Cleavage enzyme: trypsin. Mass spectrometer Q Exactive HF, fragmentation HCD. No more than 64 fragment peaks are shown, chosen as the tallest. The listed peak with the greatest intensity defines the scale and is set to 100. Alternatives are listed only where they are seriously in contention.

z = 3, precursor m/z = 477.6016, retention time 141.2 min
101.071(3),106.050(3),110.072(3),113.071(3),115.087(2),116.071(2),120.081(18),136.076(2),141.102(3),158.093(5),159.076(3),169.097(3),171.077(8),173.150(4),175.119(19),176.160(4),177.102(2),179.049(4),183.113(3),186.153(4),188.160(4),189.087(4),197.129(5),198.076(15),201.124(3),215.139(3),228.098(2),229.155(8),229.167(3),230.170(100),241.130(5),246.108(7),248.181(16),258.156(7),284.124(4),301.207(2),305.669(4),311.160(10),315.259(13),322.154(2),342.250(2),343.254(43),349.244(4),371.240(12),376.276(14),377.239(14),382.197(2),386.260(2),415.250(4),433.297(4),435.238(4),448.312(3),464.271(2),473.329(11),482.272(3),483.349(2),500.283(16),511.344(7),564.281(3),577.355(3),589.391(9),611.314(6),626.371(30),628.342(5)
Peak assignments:
mz,ion
175.12,y1
322.15,y2
435.24,y3
564.28,y4
343.25,b1
511.34,b3
626.37,b4
158.09,y1-NH3
258.16,y2-CH4SO
371.24,y3-CH4SO
500.28,y4-CH4SO
628.34,y5-CH4SO
315.26,a1
483.35,a3
284.12,PAD internal
101.07,imm. Q
230.17,cleaved tag
Top candidate: (tmt)-LPADLQEIM(ox)R
Reliability: near certain, 99%
Modified residues: a TMT 6/10/11-plex tag on the N-terminus and oxidation on M9
Chemical formula: C59[13C]4H108N15[15N]O19S
Calculated mass: 1429.7802 Da
Precursor mass error: +1.9 ppm
Share of listed intensity explained: 53%
Bonds covered: 7 of 9
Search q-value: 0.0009
Stretches of unproven order: P2-A3, L5-Q6